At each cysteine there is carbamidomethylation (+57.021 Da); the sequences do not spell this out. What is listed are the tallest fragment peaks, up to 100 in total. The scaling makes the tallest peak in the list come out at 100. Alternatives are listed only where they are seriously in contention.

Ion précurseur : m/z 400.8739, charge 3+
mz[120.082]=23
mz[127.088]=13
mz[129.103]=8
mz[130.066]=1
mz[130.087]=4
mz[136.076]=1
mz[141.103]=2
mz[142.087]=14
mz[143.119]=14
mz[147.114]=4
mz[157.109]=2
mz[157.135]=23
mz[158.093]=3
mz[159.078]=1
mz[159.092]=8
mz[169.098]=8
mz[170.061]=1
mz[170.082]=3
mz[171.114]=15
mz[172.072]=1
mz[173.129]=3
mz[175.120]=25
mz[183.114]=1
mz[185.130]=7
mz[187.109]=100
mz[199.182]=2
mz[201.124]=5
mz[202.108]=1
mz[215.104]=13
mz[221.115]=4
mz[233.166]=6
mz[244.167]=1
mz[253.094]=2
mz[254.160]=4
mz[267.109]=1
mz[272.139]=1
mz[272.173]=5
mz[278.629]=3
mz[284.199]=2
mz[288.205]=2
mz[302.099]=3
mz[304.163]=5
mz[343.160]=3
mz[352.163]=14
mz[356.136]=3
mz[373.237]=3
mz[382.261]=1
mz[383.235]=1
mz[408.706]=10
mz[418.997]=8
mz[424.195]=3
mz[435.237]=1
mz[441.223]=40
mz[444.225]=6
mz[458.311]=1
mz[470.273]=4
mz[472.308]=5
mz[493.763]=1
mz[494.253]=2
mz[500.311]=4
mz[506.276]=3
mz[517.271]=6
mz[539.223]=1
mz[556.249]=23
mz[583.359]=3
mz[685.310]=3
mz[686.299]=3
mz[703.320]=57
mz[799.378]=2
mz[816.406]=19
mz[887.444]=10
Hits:
#1 DVVAIFDHER, 99%
Calculated mass: 1199.5935 Da; Precursor error: +5.3 ppm; Bond coverage: 8 of 9; Source protein: glucose-6-phosphate 1-epimerase (At4g23730, A0A1P8B8W1); Organism: Arabidopsis thaliana; Neutral mass: 1199.600 Da; Residues whose order the peaks leave open: D1-V2
Peak annotations: 187.109 a2+, 703.320 y5+, 441.223 y3+, 175.120 y1+, 120.082 imm(F), 157.135 internal AI-CO, 556.249 y4+, 816.406 y6+, 171.114 internal VA, 352.163 y5++, 143.119 internal VA-CO, 215.104 b2+, 887.444 y7+, 408.706 y6++, 185.130 internal AI, 444.225 y7++, 304.163 y2+, 221.115 y3++, 686.299 y5-NH3+, 158.093 y1-NH3+, 278.629 y4++, 343.160 y5-H2O++, 424.195 y3-NH3+, 685.310 y5-H2O+, 157.109 y1-H2O+, 284.199 internal VAI, 799.378 y6-NH3+, 253.094 internal DH, 493.763 y8++, 267.109 internal HE, 539.223 y4-NH3+

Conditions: Species sampled: Arabidopsis thaliana. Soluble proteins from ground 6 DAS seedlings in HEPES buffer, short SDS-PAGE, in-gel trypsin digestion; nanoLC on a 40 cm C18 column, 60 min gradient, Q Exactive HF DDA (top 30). Experimental condition: strain: Col-0; genotype: wild type; material: seedlings (cotyledons); treatment: lincomycin; time: 6 days after sowing; extract: soluble protein fraction. Proteolytic enzyme: trypsin.